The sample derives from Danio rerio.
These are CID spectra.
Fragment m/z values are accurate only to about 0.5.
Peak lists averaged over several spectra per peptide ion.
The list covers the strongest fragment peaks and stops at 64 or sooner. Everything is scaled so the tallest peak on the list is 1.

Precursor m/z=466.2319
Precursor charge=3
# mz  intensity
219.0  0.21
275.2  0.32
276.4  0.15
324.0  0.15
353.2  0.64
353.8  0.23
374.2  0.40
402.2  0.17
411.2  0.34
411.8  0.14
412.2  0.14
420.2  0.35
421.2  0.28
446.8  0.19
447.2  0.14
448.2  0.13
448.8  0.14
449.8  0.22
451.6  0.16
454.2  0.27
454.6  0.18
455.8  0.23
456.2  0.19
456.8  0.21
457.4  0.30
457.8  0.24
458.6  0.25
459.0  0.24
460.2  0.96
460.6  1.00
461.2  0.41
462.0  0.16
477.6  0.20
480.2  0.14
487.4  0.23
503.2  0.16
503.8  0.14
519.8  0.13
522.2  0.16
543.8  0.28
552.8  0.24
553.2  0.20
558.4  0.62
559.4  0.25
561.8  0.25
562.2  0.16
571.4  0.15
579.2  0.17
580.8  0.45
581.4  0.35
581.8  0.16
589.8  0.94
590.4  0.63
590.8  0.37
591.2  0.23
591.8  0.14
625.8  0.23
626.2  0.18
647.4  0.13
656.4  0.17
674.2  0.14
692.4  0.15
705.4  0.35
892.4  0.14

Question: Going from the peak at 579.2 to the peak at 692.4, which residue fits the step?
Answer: They sit 113.2 apart, and that matches leucine or isoleucine (L/I) (residue mass 113.1).

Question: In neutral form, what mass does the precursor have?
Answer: With 1.00728 as the proton mass, (m/z − 1.00728) × 3 = 1395.674 Da.

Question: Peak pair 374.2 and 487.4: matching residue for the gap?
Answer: The difference is 113.2, which corresponds to leucine or isoleucine (L/I), residue mass 113.1.

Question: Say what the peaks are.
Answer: b2 (219.0); y3 (275.2); y7^2+ (353.2); y4 (374.2); b8-H2O^2+ (411.2); b8^2+ (420.2); b9^2+ (455.8); prec-H2O^3+ (460.6); y5 (487.4); b5 (522.2); y6 (558.4); y6 13C (559.4); b11^2+ (561.8); b6 (579.2); y12^2+ (589.8); b13^2+ (625.8); b7 (692.4); y7 (705.4)

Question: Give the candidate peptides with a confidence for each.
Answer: SMSTDGLM(+15.99)ALVGAK, probability 99%